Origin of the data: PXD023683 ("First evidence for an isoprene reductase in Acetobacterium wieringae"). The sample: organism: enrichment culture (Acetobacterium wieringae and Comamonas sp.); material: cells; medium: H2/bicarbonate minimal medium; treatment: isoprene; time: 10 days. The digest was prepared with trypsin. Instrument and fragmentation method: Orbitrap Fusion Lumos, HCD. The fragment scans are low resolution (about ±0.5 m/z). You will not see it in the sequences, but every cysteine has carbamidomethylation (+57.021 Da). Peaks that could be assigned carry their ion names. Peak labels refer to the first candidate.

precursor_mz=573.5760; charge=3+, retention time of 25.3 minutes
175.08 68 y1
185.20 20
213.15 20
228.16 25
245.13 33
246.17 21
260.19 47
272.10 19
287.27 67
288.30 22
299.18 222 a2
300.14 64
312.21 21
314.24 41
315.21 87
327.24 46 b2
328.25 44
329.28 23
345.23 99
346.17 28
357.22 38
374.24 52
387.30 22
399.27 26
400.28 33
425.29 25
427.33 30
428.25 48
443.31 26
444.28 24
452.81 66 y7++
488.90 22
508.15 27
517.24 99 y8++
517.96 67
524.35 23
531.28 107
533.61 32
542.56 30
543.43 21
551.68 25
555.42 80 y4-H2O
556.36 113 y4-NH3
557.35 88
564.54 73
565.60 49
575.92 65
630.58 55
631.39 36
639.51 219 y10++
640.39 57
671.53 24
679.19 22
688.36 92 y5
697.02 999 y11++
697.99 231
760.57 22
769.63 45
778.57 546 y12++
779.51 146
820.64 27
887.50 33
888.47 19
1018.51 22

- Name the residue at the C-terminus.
  It is arginine (R).

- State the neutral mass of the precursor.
  1717.706 Da; that is (m/z − 1.00728) times 3.

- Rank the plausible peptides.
  YYDEDESEDERLR
Assignment confidence: 0.99

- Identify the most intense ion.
  Ion y11++ is the peak at m/z 697.02: the last 11 residues (DEDESEDERLR), charge 2+.

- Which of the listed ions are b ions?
  b2.